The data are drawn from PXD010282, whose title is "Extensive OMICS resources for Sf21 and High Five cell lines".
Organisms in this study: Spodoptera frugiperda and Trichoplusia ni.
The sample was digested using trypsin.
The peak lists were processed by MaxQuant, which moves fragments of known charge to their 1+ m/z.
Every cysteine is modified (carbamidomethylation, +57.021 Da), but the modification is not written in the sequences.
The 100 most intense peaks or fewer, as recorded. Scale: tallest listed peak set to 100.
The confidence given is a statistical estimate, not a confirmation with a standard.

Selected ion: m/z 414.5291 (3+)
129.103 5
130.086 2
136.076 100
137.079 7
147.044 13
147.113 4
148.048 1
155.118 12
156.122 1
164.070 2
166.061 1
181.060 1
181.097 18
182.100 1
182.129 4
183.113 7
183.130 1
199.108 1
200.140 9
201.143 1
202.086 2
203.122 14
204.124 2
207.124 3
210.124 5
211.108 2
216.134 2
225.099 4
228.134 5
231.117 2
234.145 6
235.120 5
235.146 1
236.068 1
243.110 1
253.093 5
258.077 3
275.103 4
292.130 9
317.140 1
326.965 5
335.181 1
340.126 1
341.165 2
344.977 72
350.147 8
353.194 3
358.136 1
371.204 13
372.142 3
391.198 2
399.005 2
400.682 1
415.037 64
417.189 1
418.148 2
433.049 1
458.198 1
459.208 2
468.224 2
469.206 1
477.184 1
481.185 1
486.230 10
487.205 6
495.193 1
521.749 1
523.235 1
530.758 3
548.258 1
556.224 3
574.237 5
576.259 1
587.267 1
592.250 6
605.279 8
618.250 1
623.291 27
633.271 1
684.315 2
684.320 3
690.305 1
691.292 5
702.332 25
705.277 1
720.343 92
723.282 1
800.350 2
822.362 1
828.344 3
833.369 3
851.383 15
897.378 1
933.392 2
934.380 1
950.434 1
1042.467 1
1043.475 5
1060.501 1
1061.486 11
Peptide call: YQVMPHDHSK
Est. probability: 0.99
Chemical formula: C54H80N16O16S | Error: -0.3 ppm | Share of listed intensity explained: 61% | Bonds covered: 8 of 9 | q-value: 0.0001 | From protein: Multifunctional fusion protein (LOC113493698, A0A7E5VGP8) | Protein positions: 81-90 | Observed mass: 1240.565 Da | Residues whose order the peaks leave open: Y1-Q2
Peak assignments: y1 (147.11), y2 (234.15), y3 (371.20), y4 (486.23), y5 (623.29), y6 (720.34), y7 (851.38), b2 (292.13), b3 (391.20), y1-H2O (129.10), y1-NH3 (130.09), y2-H2O (216.13), y3-H2O (353.19), y4-H2O (468.22), y4-NH3 (469.21), y5-H2O (605.28), y6-H2O (702.33), y7-H2O (833.37), y7-H2O 2+ (417.19), y9-H2O (1060.50), y9-NH3 (1061.49), y9-H2O 2+ (530.76), b2-NH3 (275.10), int QV-CO (200.14), int VM-CO (203.12), int PH-CO (207.12), int HS (225.10), int QV (228.13), int VM (231.12), int PH (235.12), int HD (253.09), int DHS (340.13), int PHD (350.15), int HDHS (477.18), int MPHD (481.19), int PHDH (487.21), int PHDHS (574.24), Imm-Y (136.08), Imm-Y M+1 (137.08), int QV-CO M+1 (201.14), int VM-CO M+1 (204.12), y2 M+1 (235.15)